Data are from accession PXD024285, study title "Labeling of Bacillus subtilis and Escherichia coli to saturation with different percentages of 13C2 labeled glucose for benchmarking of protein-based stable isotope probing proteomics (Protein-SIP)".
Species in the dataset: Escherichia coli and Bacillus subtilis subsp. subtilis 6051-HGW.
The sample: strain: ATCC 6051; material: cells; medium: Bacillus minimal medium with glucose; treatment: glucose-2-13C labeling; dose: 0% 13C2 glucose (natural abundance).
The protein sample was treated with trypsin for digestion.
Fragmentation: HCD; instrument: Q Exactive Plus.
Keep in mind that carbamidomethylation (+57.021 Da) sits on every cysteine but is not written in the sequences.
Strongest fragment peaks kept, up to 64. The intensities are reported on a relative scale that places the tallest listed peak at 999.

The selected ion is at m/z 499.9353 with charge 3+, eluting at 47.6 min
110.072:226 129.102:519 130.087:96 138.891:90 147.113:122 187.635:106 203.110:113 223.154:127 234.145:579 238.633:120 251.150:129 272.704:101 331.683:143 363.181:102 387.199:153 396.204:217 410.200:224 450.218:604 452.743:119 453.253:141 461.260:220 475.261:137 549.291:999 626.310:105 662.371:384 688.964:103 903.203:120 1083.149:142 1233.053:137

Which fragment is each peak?
147.113: y1+ +K, 234.145: y2+ +S, 363.181: y3+ +E, 450.218: y4+ +S, 549.291: y5+ +V, 662.371: y6+ +L, 331.683: y6++, 396.204: y7++ +E, 251.150: b2+ +HI, 475.261: b8++, 129.102: y1-H2O+, 130.087: y1-NH3+, 387.199: y7-H2O++, 238.633: b4-H2O++, 410.200: b7-NH3++, 223.154: a2+, 110.072: imm(H)

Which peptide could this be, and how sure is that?
HIKDVNELVSESK
Match confidence: 0.99

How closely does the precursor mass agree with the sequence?
Referenced to the computed m/z of 499.9351, the error is +0.4 ppm.